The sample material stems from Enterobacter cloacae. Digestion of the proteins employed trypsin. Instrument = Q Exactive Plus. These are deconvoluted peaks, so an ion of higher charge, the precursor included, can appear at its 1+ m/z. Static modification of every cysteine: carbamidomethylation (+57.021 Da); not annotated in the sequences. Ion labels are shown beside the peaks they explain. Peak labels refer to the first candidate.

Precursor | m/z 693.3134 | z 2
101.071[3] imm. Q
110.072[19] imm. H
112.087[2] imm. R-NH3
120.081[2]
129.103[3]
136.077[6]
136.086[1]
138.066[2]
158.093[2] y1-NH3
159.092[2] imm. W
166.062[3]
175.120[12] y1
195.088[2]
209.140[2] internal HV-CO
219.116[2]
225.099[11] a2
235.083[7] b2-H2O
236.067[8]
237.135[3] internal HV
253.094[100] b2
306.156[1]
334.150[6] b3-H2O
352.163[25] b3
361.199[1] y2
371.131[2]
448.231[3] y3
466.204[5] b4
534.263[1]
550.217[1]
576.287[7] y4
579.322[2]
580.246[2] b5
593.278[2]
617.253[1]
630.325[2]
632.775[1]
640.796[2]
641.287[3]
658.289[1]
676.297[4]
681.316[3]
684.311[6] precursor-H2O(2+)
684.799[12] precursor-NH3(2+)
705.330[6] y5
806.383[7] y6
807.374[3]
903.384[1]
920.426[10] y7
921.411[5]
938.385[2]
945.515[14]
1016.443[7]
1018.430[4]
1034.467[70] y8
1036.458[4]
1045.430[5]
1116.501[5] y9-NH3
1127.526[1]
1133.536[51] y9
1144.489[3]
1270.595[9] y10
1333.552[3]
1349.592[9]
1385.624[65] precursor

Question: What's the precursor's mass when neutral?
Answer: Mass (neutral) 1384.612 Da, computed as (m/z − 1.00728) × 2.

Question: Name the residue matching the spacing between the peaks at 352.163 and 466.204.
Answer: gap=114.041; residue=asparagine (N); residue mass=114.043

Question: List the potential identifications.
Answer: DHVNNTEQSWR
Conf.: 99%